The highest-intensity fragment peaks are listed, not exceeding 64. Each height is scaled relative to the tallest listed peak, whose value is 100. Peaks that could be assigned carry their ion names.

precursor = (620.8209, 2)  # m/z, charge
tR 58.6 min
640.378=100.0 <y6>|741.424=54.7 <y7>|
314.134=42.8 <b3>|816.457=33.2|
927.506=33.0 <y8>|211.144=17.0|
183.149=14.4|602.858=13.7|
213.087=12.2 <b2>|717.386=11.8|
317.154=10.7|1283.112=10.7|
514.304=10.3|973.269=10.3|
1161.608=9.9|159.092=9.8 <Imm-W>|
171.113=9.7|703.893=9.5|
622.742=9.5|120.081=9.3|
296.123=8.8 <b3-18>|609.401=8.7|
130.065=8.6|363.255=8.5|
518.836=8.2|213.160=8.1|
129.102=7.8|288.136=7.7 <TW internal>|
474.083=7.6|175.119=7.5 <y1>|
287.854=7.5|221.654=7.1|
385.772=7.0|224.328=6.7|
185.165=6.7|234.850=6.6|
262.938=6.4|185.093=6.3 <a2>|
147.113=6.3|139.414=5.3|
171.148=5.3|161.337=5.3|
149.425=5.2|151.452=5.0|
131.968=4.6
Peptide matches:
* DPTWTPPASIR | firm
PTMs: none
Calculated monoisotopic mass: 1239.6248 Da
Matched intensity: 47%
Cleavages seen: 5 of 10
From protein: L,D-TPase catalytic domain-containing protein (THSYN_27745, A0A2K8UFM6)
Location: 162-172
Precursor neutral mass: 1239.627 Da

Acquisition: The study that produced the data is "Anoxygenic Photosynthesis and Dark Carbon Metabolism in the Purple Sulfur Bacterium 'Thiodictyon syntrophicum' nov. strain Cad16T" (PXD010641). This one is from Candidatus Thiodictyon syntrophicum str. Cad16. Sample details: strain: Cad16T; genome: GCA_002813775.1; material: cells from in situ dialysis bag culture; medium: autotrophic Pfennig's medium II; setting: Lake Cadagno chemocline, in situ. Proteolytic enzyme: trypsin. Measured on Q Exactive (HCD).